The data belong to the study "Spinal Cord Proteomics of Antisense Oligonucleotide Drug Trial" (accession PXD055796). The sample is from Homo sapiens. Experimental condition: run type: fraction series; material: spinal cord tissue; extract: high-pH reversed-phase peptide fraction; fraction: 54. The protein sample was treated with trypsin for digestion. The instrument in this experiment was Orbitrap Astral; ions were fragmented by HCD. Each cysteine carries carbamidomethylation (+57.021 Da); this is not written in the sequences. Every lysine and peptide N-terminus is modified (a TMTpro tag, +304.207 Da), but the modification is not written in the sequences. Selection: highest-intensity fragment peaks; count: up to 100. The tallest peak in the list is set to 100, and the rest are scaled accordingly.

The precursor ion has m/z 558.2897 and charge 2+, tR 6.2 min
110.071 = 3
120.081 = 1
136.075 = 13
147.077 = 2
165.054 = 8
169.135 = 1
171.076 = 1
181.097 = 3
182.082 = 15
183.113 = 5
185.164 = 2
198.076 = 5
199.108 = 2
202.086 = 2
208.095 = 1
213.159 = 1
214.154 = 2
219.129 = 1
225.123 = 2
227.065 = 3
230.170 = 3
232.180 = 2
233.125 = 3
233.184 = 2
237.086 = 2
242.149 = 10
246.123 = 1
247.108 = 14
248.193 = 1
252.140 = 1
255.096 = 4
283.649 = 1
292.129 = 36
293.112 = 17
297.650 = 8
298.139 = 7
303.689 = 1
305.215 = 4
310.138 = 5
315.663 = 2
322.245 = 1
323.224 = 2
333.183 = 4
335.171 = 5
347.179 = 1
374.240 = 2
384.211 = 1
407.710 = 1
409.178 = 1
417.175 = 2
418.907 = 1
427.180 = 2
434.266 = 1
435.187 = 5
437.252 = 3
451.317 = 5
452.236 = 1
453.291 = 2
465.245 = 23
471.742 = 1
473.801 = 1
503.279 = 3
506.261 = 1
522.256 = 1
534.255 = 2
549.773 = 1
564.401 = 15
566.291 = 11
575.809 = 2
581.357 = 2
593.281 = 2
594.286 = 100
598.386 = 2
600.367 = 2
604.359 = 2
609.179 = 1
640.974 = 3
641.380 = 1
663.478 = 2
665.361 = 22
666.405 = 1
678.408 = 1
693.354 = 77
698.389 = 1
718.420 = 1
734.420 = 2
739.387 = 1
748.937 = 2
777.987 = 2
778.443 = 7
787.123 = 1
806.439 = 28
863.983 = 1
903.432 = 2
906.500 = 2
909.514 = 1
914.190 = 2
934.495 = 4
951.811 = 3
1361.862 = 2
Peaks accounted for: y1 (182.082), y3 (310.138), b1 (465.245), b3 (693.354), b4 (806.439), b6 (934.495), y3-H2O (292.129), y5-H2O (534.255), a1 (437.252), a3 (665.361), a4 (778.443), a6 (906.500), parent-NH3²⁺ (549.773), LGA internal (242.149), Y immonium (136.075), intact tag (305.215)
Potential peptides:
1. CVELGAY, 55%
Neutral mass: 1114.565 Da